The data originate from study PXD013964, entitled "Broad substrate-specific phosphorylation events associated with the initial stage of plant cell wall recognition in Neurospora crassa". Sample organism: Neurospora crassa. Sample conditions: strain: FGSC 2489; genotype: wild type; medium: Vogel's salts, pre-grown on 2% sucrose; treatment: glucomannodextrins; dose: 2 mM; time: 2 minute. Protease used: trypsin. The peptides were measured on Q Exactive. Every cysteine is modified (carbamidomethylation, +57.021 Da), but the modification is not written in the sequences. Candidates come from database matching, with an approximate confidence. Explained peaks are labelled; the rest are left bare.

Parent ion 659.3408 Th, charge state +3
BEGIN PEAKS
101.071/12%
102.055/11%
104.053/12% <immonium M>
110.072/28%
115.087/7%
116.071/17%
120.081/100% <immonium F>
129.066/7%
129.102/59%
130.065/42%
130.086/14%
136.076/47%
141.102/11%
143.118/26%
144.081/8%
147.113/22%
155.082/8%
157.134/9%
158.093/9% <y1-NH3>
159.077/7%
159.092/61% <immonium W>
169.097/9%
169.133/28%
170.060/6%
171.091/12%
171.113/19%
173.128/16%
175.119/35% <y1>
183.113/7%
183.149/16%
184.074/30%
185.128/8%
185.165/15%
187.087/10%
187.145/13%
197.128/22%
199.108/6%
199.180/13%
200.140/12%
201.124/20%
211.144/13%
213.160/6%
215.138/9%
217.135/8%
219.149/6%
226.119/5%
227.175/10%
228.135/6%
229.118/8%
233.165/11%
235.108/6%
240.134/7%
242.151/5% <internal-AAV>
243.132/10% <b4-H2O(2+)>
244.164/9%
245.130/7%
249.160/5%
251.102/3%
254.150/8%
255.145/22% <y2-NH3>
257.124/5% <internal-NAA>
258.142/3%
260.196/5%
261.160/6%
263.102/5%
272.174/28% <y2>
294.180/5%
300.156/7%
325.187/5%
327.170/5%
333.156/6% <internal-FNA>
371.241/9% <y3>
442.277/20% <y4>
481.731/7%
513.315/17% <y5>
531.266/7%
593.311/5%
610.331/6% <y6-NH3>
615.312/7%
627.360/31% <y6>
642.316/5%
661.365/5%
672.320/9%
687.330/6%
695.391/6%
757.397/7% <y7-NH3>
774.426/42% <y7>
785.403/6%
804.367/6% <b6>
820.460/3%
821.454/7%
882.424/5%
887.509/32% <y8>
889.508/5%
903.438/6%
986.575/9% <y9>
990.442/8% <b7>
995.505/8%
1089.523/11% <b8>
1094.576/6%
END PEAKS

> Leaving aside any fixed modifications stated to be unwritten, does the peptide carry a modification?
No modifications to list.

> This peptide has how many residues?
16 residues long.

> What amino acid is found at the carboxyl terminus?
Arginine, R.

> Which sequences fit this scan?
KMKDDWWVIFNAAVPR
Conf.: 90%

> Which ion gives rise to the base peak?
The identity of the m/z 120.081 peak is immonium F: the immonium ion of phenylalanine.

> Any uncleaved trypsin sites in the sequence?
2, C-terminal to K1 and K3.

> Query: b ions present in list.
b6, b7 and b8.